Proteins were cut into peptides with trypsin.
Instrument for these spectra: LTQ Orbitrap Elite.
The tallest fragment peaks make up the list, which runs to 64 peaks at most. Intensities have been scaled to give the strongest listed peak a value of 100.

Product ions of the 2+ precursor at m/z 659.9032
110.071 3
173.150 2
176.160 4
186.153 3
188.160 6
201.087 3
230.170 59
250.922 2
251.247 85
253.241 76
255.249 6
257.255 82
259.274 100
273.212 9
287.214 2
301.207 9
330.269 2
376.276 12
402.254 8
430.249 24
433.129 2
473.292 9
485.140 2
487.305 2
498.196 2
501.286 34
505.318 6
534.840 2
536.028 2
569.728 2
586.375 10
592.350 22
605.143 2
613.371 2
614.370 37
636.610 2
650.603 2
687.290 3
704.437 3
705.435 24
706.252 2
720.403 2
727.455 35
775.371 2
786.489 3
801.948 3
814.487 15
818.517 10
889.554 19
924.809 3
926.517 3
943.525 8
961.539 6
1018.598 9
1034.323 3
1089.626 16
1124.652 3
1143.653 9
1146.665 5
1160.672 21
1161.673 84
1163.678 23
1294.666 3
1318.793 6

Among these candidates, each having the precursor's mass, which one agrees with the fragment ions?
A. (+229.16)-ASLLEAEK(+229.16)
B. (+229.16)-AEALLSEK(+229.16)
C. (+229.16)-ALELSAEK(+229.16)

B ((+229.16)-AEALLSEK(+229.16)).

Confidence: very high
Fragment assignments:
* 376.276 = y1
* 505.318 = y2
* 592.350 = y3
* 705.435 = y4
* 818.517 = y5
* 889.554 = y6
* 1018.598 = y7
* 301.207 = b1
* 430.249 = b2
* 501.286 = b3
* 614.370 = b4
* 727.455 = b5
* 814.487 = b6
* 943.525 = b7
* 487.305 = y2-H2O
* 273.212 = a1
* 402.254 = a2
* 473.292 = a3
* 586.375 = a4
* 786.489 = a6
* 1318.793 = p
* 230.170 = whole tag